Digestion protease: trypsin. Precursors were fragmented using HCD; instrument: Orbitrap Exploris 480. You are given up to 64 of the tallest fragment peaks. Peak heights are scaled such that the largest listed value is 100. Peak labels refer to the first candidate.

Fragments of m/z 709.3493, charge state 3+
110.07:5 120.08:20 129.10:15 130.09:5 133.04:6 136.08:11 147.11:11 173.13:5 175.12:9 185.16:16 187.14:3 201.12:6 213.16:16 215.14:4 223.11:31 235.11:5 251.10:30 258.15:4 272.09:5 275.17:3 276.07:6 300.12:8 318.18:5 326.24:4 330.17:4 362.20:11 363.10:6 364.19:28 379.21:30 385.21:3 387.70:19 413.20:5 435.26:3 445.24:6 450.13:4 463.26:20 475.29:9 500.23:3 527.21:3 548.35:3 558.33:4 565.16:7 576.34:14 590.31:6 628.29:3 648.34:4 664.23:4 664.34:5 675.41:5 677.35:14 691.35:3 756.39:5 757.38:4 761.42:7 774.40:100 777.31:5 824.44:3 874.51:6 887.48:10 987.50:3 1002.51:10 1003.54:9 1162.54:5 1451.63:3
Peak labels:
129.10 y_1-H2O
130.09 y_1-NH3
133.04 immonium C(cam)
136.08 immonium Y
147.11 y_1
173.13 internal-LS-CO
185.16 internal-IV-CO
201.12 internal-LS
213.16 internal-IV
223.11 a_2
251.10 b_2
258.15 y_2-NH3
275.17 y_2
276.07 internal-C[Carbamidomethyl]D
300.12 internal-PSD
326.24 internal-IVL
362.20 y_3
363.10 internal-SC[Carbamidomethyl]D
364.19 b_3
387.70 y_7++
413.20 internal-DLPS
435.26 a_4
445.24 b_4-H2O
450.13 internal-DSSC[Carbamidomethyl]
463.26 b_4
475.29 y_4
500.23 internal-PSDLS
548.35 a_5
558.33 b_5-H2O
576.34 b_5
590.31 y_5
628.29 internal-PSDLSQ
675.41 b_6
677.35 y_6
756.39 y_7-H2O
757.38 y_7-NH3
774.40 y_7
887.48 y_8
1002.51 y_9
1162.54 y_10
1451.63 y_13
Putative IDs:
* SYIVLVDSSC[Carbamidomethyl]DLPSDLSQK [very strong]
Modifications: carbamidomethylation on C10
Elemental formula: C91H148N22O34S
Monoisotopic mass: 2125.0249 Da
Mass error: +0.5 ppm
Intensity explained: 76%
Bond coverage: 15 of 18
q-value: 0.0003
Neutral mass: 2125.026 Da